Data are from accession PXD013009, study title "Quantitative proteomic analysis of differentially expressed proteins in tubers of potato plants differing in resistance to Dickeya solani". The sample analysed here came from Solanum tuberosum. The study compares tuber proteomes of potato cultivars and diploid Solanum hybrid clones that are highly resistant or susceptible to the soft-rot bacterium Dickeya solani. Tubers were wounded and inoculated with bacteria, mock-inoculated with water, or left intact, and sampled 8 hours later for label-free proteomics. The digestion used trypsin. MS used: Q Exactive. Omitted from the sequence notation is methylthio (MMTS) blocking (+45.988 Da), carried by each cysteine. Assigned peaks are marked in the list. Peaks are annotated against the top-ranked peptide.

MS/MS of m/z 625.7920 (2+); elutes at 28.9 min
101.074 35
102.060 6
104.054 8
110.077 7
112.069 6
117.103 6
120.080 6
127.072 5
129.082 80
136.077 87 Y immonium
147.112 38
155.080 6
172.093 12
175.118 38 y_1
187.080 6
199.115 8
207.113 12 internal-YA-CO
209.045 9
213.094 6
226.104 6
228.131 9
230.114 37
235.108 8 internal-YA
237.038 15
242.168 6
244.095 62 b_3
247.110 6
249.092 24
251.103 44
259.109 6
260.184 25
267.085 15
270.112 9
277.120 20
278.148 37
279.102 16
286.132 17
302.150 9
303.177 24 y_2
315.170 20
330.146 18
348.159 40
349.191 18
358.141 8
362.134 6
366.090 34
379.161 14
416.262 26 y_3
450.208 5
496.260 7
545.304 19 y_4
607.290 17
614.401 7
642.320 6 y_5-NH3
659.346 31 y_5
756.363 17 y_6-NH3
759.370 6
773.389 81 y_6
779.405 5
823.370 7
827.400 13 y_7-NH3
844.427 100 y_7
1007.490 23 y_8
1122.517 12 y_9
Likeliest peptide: GADYANNEIQR
Est. probability: 99%
Modifications: none
Calculated mass: 1249.5687 Da
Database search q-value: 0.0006
Measured neutral mass: 1249.569 Da